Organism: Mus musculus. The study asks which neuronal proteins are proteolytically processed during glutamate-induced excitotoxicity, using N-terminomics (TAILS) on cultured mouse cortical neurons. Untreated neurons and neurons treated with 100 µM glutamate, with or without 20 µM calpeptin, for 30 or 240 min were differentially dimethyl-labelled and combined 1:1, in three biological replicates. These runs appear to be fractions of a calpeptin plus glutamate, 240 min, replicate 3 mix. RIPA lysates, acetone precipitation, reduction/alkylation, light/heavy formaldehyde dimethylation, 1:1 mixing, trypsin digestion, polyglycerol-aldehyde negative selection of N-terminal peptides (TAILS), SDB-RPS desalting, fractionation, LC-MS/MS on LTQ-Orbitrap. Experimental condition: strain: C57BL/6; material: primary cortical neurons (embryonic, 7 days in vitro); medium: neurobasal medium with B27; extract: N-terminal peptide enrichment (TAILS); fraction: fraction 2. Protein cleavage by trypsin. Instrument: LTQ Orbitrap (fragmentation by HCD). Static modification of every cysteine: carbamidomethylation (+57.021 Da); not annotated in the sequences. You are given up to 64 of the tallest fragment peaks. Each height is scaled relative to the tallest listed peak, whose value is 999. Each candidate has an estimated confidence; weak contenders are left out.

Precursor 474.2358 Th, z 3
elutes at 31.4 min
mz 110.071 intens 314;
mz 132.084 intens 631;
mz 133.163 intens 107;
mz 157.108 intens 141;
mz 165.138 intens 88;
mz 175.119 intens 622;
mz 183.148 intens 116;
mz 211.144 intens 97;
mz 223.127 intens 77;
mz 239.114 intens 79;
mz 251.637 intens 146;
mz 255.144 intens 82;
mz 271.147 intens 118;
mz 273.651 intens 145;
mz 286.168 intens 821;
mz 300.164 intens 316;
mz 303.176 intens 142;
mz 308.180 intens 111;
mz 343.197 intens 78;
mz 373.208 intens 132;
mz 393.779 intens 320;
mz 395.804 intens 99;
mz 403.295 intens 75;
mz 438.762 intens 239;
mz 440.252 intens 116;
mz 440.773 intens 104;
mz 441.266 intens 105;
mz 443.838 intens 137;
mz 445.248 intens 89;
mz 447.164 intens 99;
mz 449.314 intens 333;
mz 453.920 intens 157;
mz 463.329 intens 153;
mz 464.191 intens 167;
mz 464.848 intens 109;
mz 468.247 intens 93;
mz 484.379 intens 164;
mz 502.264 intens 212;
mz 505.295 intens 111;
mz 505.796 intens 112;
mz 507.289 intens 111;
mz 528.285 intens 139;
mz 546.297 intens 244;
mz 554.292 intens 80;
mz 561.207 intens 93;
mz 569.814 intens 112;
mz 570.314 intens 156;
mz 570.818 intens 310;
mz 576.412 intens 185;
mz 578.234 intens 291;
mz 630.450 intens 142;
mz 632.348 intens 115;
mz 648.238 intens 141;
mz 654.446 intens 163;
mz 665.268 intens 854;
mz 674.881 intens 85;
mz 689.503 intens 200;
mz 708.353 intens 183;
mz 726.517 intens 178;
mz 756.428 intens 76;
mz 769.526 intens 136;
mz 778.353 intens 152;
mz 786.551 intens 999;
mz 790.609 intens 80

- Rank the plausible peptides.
  * [Dimethyl]-MK[Dimethyl]ETPLSNCER 90%

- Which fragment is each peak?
  m/z 665.268: y5
m/z 132.084: a1
m/z 175.119: y1
m/z 578.234: y4
m/z 546.297: b4
m/z 464.191: y3
m/z 778.353: y6
m/z 273.651: b4++
m/z 157.108: y1-H2O
m/z 648.238: y5-NH3
m/z 528.285: b4-H2O
m/z 447.164: y3-NH3
m/z 561.207: y4-NH3
m/z 445.248: b3
m/z 223.127: b3++
m/z 756.428: b6

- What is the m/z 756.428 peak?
  The signal at m/z 756.428 is annotated b6: the first 6 residues (MKETPL), charge 1+.

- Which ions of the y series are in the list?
  y1, y3, y4, y5 and y6.

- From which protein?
  Exosome complex component RRP45 (Exosc9, Q9JHI7), residues 1 to 11.

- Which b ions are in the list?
  b3, b4 and b6.